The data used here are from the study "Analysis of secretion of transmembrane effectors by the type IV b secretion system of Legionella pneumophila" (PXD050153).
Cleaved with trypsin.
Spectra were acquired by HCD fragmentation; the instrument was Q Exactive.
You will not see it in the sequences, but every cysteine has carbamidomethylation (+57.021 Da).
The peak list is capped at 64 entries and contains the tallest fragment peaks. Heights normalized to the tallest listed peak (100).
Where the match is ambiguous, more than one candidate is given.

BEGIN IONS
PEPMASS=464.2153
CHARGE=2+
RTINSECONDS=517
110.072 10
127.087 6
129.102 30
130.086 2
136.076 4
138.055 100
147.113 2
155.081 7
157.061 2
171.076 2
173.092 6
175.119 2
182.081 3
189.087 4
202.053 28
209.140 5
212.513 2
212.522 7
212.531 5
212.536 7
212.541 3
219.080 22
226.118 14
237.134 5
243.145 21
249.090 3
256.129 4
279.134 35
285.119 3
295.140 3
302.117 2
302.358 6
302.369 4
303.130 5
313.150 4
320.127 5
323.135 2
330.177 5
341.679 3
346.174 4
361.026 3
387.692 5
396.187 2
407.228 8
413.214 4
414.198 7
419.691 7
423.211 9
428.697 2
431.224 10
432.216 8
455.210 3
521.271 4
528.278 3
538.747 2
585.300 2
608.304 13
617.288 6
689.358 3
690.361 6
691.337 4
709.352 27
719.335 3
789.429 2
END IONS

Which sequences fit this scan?
AM(ox)TSNKPY (99%)

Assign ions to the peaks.
| m/z | ion |
|---|---|
| 136.076 | imm Y |
| 155.081 | b2-CH4SO |
| 182.081 | y1 |
| 219.080 | b2 |
| 256.129 | b3-CH4SO |
| 279.134 | y2 |
| 285.119 | internal TSN-H2O |
| 302.117 | b3-H2O |
| 303.130 | internal TSN |
| 320.127 | b3 |
| 330.177 | internal SNK |
| 346.174 | y6-H2O++ |
| 407.228 | y3 |
| 419.691 | y7-H2O++ |
| 428.697 | y7++ |
| 431.224 | internal TSNK |
| 432.216 | parent-CH4SO++ |
| 455.210 | parent-H2O++ |
| 521.271 | y4 |
| 585.300 | b6-CH4SO |
| 608.304 | y5 |
| 691.337 | y6-H2O |
| 709.352 | y6 |

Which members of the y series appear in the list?
y1, y2, y3, y4, y5, y6 and y7.

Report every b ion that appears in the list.
b2 and b3.

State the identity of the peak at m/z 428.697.
m/z 428.697 is y7++: the last 7 residues (MTSNKPY), charge 2+.